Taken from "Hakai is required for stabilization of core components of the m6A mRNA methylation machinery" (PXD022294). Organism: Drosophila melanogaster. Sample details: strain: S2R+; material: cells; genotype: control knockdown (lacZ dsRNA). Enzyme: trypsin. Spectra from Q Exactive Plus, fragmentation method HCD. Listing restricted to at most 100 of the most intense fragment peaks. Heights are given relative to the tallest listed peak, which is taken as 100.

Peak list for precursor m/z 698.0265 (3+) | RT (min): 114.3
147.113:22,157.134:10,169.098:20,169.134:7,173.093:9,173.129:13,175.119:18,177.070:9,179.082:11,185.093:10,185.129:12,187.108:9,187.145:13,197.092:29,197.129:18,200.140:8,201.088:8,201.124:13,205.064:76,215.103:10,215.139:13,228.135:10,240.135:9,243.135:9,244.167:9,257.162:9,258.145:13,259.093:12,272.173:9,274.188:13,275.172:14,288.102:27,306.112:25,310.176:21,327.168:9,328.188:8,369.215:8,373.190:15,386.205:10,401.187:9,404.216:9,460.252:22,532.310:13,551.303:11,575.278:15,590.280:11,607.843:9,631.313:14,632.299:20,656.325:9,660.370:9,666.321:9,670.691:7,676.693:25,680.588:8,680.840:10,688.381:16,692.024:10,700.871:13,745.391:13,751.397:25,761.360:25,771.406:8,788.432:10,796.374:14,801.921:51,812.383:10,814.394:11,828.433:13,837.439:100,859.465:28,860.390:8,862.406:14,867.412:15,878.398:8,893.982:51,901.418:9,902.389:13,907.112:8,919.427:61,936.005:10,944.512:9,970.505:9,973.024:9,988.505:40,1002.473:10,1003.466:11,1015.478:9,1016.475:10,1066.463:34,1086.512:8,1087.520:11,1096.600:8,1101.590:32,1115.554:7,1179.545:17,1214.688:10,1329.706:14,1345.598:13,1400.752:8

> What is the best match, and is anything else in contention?
M[Oxidation]GTIATTADILEAQQKEQK (secure, 99%)

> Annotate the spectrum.
y1+ at 147.11, int. IA-CO at 157.13, int. AT at 173.09, a2+ at 177.07, int. IA at 185.13, int. TI-CO at 187.15, int. TI-H2O at 197.13, int. EA at 201.09, b2+ at 205.06, int. TI at 215.14, int. LE at 243.14, y2-H2O+ at 257.16, y2-NH3+ at 258.15, y2+ at 275.17, b3-H2O+ at 288.10, b3+ at 306.11, y3-H2O+ at 386.21, b4-H2O+ at 401.19, y3+ at 404.22, y4+ at 532.31, y9++ at 551.30, y10++ at 607.84, y5+ at 660.37, p-CH4SO+++ at 676.69, p-H2O+++ at 692.02, y12++ at 700.87, y13++ at 751.40, y6-NH3+ at 771.41, y6+ at 788.43, y14++ at 801.92, b9-CH4SO+ at 814.39, y15-H2O++ at 828.43, y15++ at 837.44, y7+ at 859.47, b9-H2O+ at 860.39, b9+ at 878.40, y16++ at 893.98, y17-NH3++ at 936.01, y17++ at 944.51, y8-H2O+ at 970.51, y18++ at 973.02, y8+ at 988.51, y9+ at 1101.59, y10+ at 1214.69, y11+ at 1329.71, y12+ at 1400.75

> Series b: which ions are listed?
b2, b3 and b9.